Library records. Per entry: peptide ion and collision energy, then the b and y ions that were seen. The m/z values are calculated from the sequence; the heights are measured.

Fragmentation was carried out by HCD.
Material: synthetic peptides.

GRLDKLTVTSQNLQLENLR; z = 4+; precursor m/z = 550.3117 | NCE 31
644.3726 100.0 = y5
657.3622 76.0 = b12^2
531.2885 74.0 = y4
772.4312 48.0 = y6
402.2459 32.0 = y3
600.3408 32.0 = b11^2
175.1190 21.0 = y1
536.3115 18.0 = b10^2
713.9042 15.0 = b13^2
714.4061 13.0 = y18^3
492.7955 12.0 = b9^2
442.2716 9.0 = b8^2
322.6899 8.0 = y5^2
476.2719 8.0 = b13^3
288.2030 7.0 = y2
438.5772 6.0 = b12^3
392.7374 5.0 = b7^2
570.3358 5.0 = b5
342.2136 4.0 = b6^2
443.2613 4.0 = y7^2
683.4199 4.0 = b6
777.9335 4.0 = b14^2
883.5359 4.0 = b8
885.5153 4.0 = y7
214.1299 3.0 = b2
386.7192 3.0 = y6^2
586.3354 3.0 = y15^3
607.8280 2.0 = y10^2
784.4676 2.0 = b7
984.5837 2.0 = b9
266.1479 1.0 = y4^2
400.5629 1.0 = b11^3
999.5582 1.0 = y8

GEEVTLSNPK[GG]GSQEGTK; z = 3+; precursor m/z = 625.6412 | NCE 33
523.2673 100.0 = y9^2
187.0713 51.0 = b2
1045.5272 50.0 = y9
706.3366 49.0 = y7
316.1139 27.0 = b3
1246.6022 14.0 = y11
580.2888 13.0 = y10^2
730.8706 11.0 = y13^2
305.1819 9.0 = y3
623.8047 9.0 = y11^2
948.4745 9.0 = y8
1159.5702 9.0 = y10
649.3151 7.0 = y6
680.3468 6.0 = y12^2
147.1128 4.0 = y1
434.2245 4.0 = y4
248.1605 3.0 = y2
415.1823 3.0 = b4
474.7409 3.0 = y8^2
562.2831 3.0 = y5
780.4048 3.0 = y14^2
516.2300 2.0 = b5
844.9261 2.0 = y15^2
629.3141 1.0 = b6
1359.6863 1.0 = y12
1460.7340 1.0 = y13

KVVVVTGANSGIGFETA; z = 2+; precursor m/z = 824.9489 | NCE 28
1125.6626 100.0 = b12
191.1026 84.3 = y2
525.3759 84.3 = b5
426.3075 63.2 = b4
1182.6841 52.6 = b13
327.2391 47.4 = b3
780.4250 47.4 = b16^2
1012.5786 47.4 = b11
754.4822 31.6 = b8
320.1452 26.3 = y3
626.4236 26.3 = b6
1023.4742 21.1 = y11
1124.5219 21.1 = y12
228.1707 15.8 = b2
524.2351 15.8 = y5
694.3406 15.8 = y7
955.5571 15.8 = b10
1329.7526 15.8 = b14

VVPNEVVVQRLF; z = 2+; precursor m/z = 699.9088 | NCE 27
600.8404 100.0 = y10^2
1200.6736 18.0 = y10
761.4669 17.0 = y6
662.3984 13.0 = y5
860.5353 8.0 = y7
539.2824 7.0 = b5
563.3300 7.0 = y4
199.1441 6.0 = b2
989.5778 6.0 = y8
1103.6207 5.0 = y9
435.2714 3.0 = y3
638.3508 3.0 = b6
650.3746 2.0 = y11^2
279.1703 1.0 = y2

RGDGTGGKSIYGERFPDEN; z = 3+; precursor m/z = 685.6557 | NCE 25
408.7016 100.0 = b9^2
465.2436 100.0 = b10^2
963.4166 100.0 = y8
1126.4800 100.0 = y9
601.2689 66.7 = b7
729.3638 66.7 = b8
133.0608 50.0 = y1
474.1831 50.0 = y4
546.7753 50.0 = b11^2
791.3920 50.0 = b15^2
961.9532 50.0 = b18^2
329.1568 33.3 = b3
717.8578 33.3 = b14^2
897.4319 33.3 = b17^2
365.1855 16.7 = b8^2
544.2474 16.7 = b6
621.2515 16.7 = y5
1326.5961 16.7 = y11

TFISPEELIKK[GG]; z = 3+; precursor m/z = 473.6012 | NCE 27
485.7820 100.0 = y7^2
249.1234 44.0 = b2
529.2980 33.0 = y8^2
389.2507 13.0 = y2
744.4614 13.0 = y5
970.5568 13.0 = y7
502.3347 12.0 = y3
615.4188 10.0 = y4
261.1557 9.0 = y1
873.5040 8.0 = y6
362.2074 5.0 = b3
449.2395 5.0 = b4
1057.5887 5.0 = y8
585.8401 4.0 = y9^2
546.2922 2.0 = b5
675.3348 2.0 = b6
804.3774 2.0 = b7
308.2130 1.0 = y4^2

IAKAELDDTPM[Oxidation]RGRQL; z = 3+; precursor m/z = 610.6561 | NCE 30
759.3725 100.0 = y13^2
487.7636 54.0 = y8^2
823.4200 41.0 = y14^2
723.8539 37.0 = y12^2
858.9385 21.0 = y15^2
545.2771 16.0 = y9^2
659.3326 16.0 = y11^2
384.2605 14.0 = b4
185.1284 12.0 = b2
602.7906 10.0 = y10^2
856.4411 10.0 = b8
313.2234 5.0 = b3
741.4141 4.0 = b7
428.7242 3.0 = b8^2
473.2831 2.0 = y4
626.3872 2.0 = b6
132.1019 1.0 = y1
437.2398 1.0 = y7^2
479.2480 1.0 = b9^2
974.5200 1.0 = y8

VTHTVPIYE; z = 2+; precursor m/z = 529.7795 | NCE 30
148.0604 100.0 = y1
311.1237 76.0 = y2
538.2984 41.0 = b5
748.4352 37.0 = b7
439.2299 23.0 = b4
635.3511 14.0 = b6
318.1792 9.0 = b6^2
338.1823 9.0 = b3
911.4985 8.0 = b8
201.1234 5.0 = b2

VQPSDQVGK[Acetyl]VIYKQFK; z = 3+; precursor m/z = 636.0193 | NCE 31
839.9618 100.0 = y14^2
228.1343 43.0 = b2
1152.6776 29.0 = y9
713.3981 19.0 = y5
826.4822 17.0 = y6
527.2460 15.0 = b5
791.4354 14.0 = y13^2
925.5505 13.0 = y7
747.9194 11.0 = y12^2
550.3348 10.0 = y4
294.1812 9.0 = y2
422.2398 8.0 = y3
576.8424 7.0 = y9^2
754.3730 7.0 = b7
1251.7460 7.0 = y10
597.3299 6.0 = b11^2
690.4059 6.0 = y11^2
147.1128 4.0 = y1
626.3766 4.0 = y10^2
1095.6561 4.0 = y8
413.7447 1.0 = y6^2

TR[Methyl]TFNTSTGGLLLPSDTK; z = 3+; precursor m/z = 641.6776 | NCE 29
547.2722 100.0 = y5
660.3563 52.0 = y6
773.4404 42.0 = y7
1037.5011 33.0 = b10
1150.5851 19.0 = b11
1000.5673 17.0 = y10
943.5459 12.0 = y9
248.1605 11.0 = y2
735.3784 11.0 = b6
634.3307 10.0 = b5
822.4105 10.0 = b7
1101.6150 10.0 = y11
923.4581 7.0 = b8
519.2542 6.0 = b10^2
886.5244 6.0 = y8
980.4796 5.0 = b9
274.1397 4.0 = y5^2
368.1928 4.0 = b6^2
575.7962 4.0 = b11^2
1263.6692 4.0 = b12
450.2195 3.0 = y4
520.2878 3.0 = b4
632.3383 3.0 = b12^2
147.1128 1.0 = y1
363.1874 1.0 = y3
462.2327 1.0 = b8^2
1188.6471 1.0 = y12

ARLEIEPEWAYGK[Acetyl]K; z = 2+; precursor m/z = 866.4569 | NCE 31
712.3988 100.0 = b6
374.2398 95.0 = y3
1195.6106 87.0 = b10
537.3031 85.0 = y4
938.4942 80.0 = b8
1020.5149 67.0 = y8
1358.6740 63.0 = b11
317.2183 60.0 = y2
1415.6954 46.0 = b12
608.3402 45.0 = y5
147.1128 44.0 = y1
1124.5735 43.0 = b9
1585.8009 35.0 = b13
794.4196 28.0 = y6
470.2722 22.0 = b4
1149.5575 19.0 = y9
583.3562 12.0 = b5
562.7904 7.0 = b9^2
462.2347 6.0 = y7^2
1262.6416 6.0 = y10
1504.7682 6.0 = y12
341.2296 4.0 = b3

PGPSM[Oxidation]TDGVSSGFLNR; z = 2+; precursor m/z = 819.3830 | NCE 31
936.4897 100.0 = y9
780.3999 87.0 = y7
742.3459 61.0 = y14^2
1152.5643 56.0 = y11
1051.5167 48.0 = y10
702.2763 35.0 = b7
770.8566 34.0 = y15^2
693.3679 21.0 = y6
155.0815 18.0 = b2
606.3358 15.0 = y5
879.4683 14.0 = y8
175.1190 13.0 = y1
402.2459 11.0 = y3
486.2017 10.0 = b5
858.3662 10.0 = b9
1299.5997 10.0 = y12
289.1619 9.0 = y2
339.1663 9.0 = b4
549.3143 6.0 = y4
1386.6318 6.0 = y13
587.2494 2.0 = b6
650.3035 2.0 = y12^2
945.3982 2.0 = b10
1089.4517 2.0 = b12
1349.6042 2.0 = b14
1483.6846 2.0 = y14

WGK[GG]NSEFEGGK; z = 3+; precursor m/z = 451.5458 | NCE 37
261.1557 100.0 = y3
537.2667 64.0 = y5
390.1983 44.0 = y4
204.1343 31.0 = y2
147.1128 27.0 = y1
666.3093 11.0 = y6
753.3414 11.0 = y7
867.3843 10.0 = y8
486.2459 9.0 = b3
244.1080 3.0 = b2
269.1370 3.0 = y5^2
555.2647 3.0 = y9^2
600.2889 2.0 = b4
687.3209 2.0 = b5
377.1743 1.0 = y7^2
816.3635 1.0 = b6